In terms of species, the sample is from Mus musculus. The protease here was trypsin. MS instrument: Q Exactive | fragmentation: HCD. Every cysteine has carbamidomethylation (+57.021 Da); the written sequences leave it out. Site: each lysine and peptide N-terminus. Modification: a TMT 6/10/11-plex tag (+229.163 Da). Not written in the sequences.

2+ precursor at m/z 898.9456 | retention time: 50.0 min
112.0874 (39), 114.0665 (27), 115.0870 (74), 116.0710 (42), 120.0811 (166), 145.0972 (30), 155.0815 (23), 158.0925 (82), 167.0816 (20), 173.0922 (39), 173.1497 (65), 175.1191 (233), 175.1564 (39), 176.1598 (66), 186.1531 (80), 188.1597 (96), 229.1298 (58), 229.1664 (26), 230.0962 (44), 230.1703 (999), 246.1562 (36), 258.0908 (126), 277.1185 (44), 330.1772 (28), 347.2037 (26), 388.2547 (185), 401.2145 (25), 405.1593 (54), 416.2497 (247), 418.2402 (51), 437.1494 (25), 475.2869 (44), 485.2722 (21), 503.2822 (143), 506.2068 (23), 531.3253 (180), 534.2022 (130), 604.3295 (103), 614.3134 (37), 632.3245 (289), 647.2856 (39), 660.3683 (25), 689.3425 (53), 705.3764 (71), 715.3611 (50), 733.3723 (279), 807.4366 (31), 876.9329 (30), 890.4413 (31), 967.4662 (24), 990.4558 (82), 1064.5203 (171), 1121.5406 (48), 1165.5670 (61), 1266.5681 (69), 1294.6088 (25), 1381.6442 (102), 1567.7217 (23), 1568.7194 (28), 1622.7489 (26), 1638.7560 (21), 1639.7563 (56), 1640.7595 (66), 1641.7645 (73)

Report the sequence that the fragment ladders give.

Precursor neutral mass is 1795.877 Da (m/z 898.9456, charge state 2+).

y series, C-terminal residue first, counted from water plus a proton (19.018):
y1 175.1191: +156.1013 = R
y2 246.1562: +71.0371 = A
y3 347.2037: +101.0475 = T
y4 418.2402: +71.0365 = A
y5 531.3253: +113.0851 = L/I
y6 660.3683: +129.0430 = E
y7 807.4366: +147.0683 = F
y8 967.4662: +160.0296 = C(+57.02)
y9 1064.5203: +97.0541 = P
y10 1165.5670: +101.0467 = T
y11 1294.6088: +129.0418 = E
y12 1381.6442: +87.0354 = S
From the last y ion to the intact peptide (MH+): 415.24 = W with the terminal +229.16

b ions read from the N-terminal end; the starting point is a proton (1.007):
b1 416.2497: +415.2424 = W with the terminal +229.16
b2 503.2822: +87.0325 = S
b3 632.3245: +129.0423 = E
b4 733.3723: +101.0478 = T
b6 990.4558: +257.0835 = a gap that may be C(+57.02) + P, or E + Q (this step gives no order)
b8 1266.5681: +276.1123 = a gap that may be E + F (this step gives no order)

matched_peptide = WSETPCFEIATAR; calculated_mass = 1795.877 Da. The mass differences alone cannot distinguish L from I.

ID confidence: near certain, 99%
Marked peaks: 112.0874 -> imm. R-NH3 | 120.0811 -> imm. F | 145.0972 -> AT-CO internal | 155.0815 -> AT-H2O internal | 158.0925 -> y1-NH3 | 173.0922 -> AT internal | 175.1191 -> y1 | 229.1298 -> y2-NH3 | 230.0962 -> PC-CO internal | 230.1703 -> cleaved tag | 246.1562 -> y2 | 258.0908 -> PC internal | 277.1185 -> FE internal | 330.1772 -> y3-NH3 | 347.2037 -> y3 | 388.2547 -> a1 | 401.2145 -> y4-NH3 | 405.1593 -> PCF internal | 416.2497 -> b1 | 418.2402 -> y4 | 437.1494 -> CFE internal | 475.2869 -> a2 | 485.2722 -> b2-H2O | 503.2822 -> b2 | 506.2068 -> TPCF internal | 531.3253 -> y5 | 534.2022 -> PCFE internal | 604.3295 -> a3 | 614.3134 -> b3-H2O | 632.3245 -> b3 | 647.2856 -> PCFEI internal | 660.3683 -> y6 | 705.3764 -> a4 | 715.3611 -> b4-H2O | 733.3723 -> b4 | 807.4366 -> y7 | 890.4413 -> parent-NH3^2+ | 967.4662 -> y8 | 990.4558 -> b6 | 1064.5203 -> y9 | 1165.5670 -> y10 | 1266.5681 -> b8 | 1294.6088 -> y11 | 1381.6442 -> y12